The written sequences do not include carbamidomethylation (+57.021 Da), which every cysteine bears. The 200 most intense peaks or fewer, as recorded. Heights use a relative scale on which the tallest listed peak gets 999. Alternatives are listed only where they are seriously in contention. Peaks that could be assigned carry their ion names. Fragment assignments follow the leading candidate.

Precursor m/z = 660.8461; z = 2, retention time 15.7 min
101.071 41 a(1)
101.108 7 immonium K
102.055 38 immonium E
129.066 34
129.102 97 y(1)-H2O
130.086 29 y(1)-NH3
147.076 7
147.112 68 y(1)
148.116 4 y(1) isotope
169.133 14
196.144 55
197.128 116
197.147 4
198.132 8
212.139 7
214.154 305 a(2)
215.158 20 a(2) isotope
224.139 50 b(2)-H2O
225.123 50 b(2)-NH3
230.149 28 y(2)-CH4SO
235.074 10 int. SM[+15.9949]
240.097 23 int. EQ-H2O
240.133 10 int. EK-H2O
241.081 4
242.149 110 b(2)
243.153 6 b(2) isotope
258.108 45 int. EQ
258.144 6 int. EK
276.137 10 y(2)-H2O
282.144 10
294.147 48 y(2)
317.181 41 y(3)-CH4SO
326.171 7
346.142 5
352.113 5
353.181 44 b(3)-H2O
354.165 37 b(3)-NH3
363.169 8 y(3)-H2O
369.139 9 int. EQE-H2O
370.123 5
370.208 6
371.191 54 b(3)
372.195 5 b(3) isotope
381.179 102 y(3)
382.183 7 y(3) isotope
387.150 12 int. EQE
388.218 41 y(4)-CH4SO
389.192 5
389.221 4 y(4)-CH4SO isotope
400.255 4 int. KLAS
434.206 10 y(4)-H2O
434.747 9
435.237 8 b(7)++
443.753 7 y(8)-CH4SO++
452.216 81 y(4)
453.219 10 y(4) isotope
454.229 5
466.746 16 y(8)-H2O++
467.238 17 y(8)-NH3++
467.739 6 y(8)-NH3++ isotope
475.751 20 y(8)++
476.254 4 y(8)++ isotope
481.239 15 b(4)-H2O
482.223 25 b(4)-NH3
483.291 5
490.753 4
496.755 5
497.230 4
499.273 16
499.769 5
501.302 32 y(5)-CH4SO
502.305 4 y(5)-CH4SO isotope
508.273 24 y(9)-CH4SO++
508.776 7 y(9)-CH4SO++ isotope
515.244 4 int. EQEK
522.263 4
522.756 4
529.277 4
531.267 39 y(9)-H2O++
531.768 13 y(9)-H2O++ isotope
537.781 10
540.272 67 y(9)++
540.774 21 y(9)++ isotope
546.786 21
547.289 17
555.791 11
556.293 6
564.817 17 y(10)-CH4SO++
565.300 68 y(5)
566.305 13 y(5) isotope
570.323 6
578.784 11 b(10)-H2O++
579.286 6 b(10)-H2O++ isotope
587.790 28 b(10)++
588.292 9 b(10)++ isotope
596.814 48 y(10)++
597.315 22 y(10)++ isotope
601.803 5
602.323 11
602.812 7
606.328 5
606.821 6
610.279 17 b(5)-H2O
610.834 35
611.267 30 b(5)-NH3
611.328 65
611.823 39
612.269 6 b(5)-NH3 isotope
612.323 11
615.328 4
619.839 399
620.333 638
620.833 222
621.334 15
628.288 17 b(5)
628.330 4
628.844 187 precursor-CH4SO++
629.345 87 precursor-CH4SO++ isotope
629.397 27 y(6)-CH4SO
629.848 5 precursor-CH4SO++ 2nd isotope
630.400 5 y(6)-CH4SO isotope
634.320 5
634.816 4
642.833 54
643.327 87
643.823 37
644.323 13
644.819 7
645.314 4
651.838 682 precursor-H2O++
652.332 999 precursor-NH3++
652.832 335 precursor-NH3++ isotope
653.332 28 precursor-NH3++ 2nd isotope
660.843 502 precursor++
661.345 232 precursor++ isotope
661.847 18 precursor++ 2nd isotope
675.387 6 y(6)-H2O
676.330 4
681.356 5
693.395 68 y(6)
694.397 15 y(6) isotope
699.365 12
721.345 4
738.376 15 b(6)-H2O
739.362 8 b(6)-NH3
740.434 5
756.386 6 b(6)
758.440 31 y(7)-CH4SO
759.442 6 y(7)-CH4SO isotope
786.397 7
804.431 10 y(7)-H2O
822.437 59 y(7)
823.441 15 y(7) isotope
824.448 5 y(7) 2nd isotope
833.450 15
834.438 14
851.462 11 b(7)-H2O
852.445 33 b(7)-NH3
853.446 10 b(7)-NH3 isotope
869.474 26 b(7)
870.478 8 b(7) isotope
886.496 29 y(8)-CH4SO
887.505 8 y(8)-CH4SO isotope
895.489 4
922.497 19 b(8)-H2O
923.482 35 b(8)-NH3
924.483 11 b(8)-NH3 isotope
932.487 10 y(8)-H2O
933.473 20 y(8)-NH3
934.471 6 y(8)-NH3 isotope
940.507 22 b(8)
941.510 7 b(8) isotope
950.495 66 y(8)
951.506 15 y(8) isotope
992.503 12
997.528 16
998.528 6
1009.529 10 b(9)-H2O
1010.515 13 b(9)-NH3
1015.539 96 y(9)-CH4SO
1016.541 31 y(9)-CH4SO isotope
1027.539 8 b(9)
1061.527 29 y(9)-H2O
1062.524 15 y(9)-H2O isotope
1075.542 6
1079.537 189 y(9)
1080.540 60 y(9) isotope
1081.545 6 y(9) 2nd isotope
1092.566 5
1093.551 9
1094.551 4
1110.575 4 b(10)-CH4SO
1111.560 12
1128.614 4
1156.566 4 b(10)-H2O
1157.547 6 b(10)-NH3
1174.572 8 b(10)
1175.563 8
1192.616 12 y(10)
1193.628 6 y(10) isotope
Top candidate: QIEQEKLASM[+15.9949]K
Confidence: 0.99
Modifications: oxidation on M10 | Calculated monoisotopic mass: 1319.6755 Da | Precursor error: +1.6 ppm | Cleavages seen: 10 of 10 | From protein: Serine/arginine repetitive matrix protein 1 (SRRM1, Q8IYB3) | Residues: 135-145 | Protein's organism: Homo sapiens

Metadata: The sample was prepared from Homo sapiens. Sample conditions: strain: HEK293T; material: cells. The protein sample was treated with trypsin for digestion. Which fragmentation method? HCD.